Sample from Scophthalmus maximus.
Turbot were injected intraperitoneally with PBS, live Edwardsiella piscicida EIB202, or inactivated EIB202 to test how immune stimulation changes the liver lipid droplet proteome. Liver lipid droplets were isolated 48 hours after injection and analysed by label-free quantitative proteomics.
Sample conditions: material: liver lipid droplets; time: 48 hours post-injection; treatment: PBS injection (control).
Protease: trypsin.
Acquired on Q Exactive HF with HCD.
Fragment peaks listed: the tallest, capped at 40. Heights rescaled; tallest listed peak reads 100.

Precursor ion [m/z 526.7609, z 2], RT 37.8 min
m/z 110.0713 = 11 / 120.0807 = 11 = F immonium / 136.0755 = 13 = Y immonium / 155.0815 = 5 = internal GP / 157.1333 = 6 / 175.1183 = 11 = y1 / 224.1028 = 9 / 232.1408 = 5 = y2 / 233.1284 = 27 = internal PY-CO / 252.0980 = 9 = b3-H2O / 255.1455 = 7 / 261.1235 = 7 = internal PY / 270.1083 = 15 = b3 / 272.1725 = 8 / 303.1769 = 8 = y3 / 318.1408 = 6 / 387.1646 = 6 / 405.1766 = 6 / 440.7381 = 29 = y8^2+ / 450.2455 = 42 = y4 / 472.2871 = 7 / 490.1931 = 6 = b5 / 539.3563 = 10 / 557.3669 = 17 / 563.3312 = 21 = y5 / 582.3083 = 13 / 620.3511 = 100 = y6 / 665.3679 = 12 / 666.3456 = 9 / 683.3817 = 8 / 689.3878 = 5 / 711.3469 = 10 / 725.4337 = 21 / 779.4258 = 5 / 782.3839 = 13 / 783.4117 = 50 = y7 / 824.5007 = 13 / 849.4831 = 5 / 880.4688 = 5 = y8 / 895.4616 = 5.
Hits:
1) DGPYGIFAGR: 99%
Modified residues: none
Formula: C48H69N13O14
Precursor error: -1.4 ppm
Intensity explained: 63%
Bonds covered: 8 of 9
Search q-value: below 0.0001